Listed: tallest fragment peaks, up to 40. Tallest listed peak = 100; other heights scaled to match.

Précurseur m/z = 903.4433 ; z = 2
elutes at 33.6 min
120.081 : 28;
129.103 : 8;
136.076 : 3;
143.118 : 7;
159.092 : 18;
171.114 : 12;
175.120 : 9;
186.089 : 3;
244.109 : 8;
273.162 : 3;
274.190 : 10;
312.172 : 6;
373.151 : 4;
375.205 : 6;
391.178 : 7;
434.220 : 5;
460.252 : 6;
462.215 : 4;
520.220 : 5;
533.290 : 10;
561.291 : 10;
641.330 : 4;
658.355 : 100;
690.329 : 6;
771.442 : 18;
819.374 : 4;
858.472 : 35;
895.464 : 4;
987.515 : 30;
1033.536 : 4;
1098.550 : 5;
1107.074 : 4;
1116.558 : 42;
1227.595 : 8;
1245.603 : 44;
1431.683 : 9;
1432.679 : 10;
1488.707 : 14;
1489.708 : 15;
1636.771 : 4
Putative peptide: VAFGWEEESLPTGEVR
Probability: 0.99
Other candidates: none
Molecular formula: C81H120N20O27 | Precursor mass error: +4.9 ppm | Explained intensity: 83% | Backbone bonds with an ion: 12 of 15 | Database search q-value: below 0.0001 | From protein: Ribosomal protein L11 methyltransferase (prmA, Q729L1) | Protein positions: 27-42 | Species: Nitratidesulfovibrio vulgaris | Order taken from the database: V1-A2, P11-T12, G13-E14
Fragment ions:
120.081 : 28 (F immonium);
129.103 : 8 (?);
136.076 : 3 (?);
143.118 : 7 (a2);
159.092 : 18 (W immonium);
171.114 : 12 (b2);
175.120 : 9 (y1);
186.089 : 3 (?);
244.109 : 8 (internal GW);
273.162 : 3 (?);
274.190 : 10 (y2);
312.172 : 6 (?);
373.151 : 4 (internal GWE);
375.205 : 6 (b4);
391.178 : 7 (internal FGW);
434.220 : 5 (?);
460.252 : 6 (y4);
462.215 : 4 (internal AFGW);
520.220 : 5 (internal FGWE);
533.290 : 10 (a5);
561.291 : 10 (b5);
641.330 : 4 (y6-NH3);
658.355 : 100 (y6);
690.329 : 6 (b6);
771.442 : 18 (y7);
819.374 : 4 (b7);
858.472 : 35 (y8);
895.464 : 4 (?);
987.515 : 30 (y9);
1033.536 : 4 (?);
1098.550 : 5 (y10-H2O);
1107.074 : 4 (?);
1116.558 : 42 (y10);
1227.595 : 8 (y11-H2O);
1245.603 : 44 (?);
1431.683 : 9 (y12);
1432.679 : 10 (y12 isotope);
1488.707 : 14 (y13);
1489.708 : 15 (y13 isotope);
1636.771 : 4 (?)

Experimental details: Organisms in this study: Nitratidesulfovibrio vulgaris str. Hildenborough and Methanococcus maripaludis S2. The sample: material: whole cells; medium: CCMA medium, anaerobic, 37 °C; time: stationary phase. Digested with trypsin. Fragmentation was carried out by HCD, with Orbitrap Exploris 480 as the instrument.